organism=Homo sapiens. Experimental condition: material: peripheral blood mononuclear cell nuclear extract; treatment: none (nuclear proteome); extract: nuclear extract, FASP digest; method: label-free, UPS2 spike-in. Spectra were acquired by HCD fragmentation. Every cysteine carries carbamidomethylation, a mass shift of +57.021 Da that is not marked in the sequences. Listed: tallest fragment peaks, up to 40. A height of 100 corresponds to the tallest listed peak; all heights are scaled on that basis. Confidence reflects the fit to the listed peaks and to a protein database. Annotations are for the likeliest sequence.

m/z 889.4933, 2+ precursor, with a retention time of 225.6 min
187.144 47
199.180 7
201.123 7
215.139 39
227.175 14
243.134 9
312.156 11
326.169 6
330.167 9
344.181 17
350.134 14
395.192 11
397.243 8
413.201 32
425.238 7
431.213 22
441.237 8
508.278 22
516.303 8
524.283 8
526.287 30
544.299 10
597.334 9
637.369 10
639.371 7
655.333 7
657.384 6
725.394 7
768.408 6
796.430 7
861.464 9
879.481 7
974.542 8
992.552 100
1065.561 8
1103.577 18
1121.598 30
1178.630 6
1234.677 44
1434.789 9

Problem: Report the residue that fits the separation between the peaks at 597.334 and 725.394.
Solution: The spacing comes out at 128.060. That corresponds to glutamine (Q), residue mass 128.059.

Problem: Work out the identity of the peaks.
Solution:
* 597.33 = y5
* 725.39 = y6 +Q
* 796.43 = y7 +A
* 992.55 = y9 +PV
* 1121.60 = y10 +E
* 1234.68 = y11 +L
* 1434.79 = y13 +SI
* 215.14 = b2 +TI
* 344.18 = b3 +E
* 431.21 = b4 +S
* 544.30 = b5 +I
* 657.38 = b6 +L
* 974.54 = y9-H2O
* 1103.58 = y10-H2O
* 326.17 = b3-H2O
* 413.20 = b4-H2O
* 526.29 = b5-H2O
* 639.37 = b6-H2O
* 768.41 = b7-H2O
* 187.14 = a2
* 516.30 = a5
* 199.18 = internal IL-CO
* 201.12 = internal SI
* 227.18 = internal IL
* 243.13 = internal IE
* 312.16 = internal IES-H2O
* 330.17 = internal IES
* 524.28 = internal PVAQQ
* 637.37 = internal PVAQQI

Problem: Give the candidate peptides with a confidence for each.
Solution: TIESILEPVAQQISHL (99%)

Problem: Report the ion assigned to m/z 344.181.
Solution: The identity of the m/z 344.181 peak is b3: the first 3 residues (TIE), charge 1+.

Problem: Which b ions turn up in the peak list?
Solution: b2, b3, b4, b5 and b6.

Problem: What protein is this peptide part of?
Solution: Vinculin (VCL, P18206), residues 8 to 23.

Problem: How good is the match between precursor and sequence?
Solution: Error in ppm: +5.6 (calculated m/z 889.4884).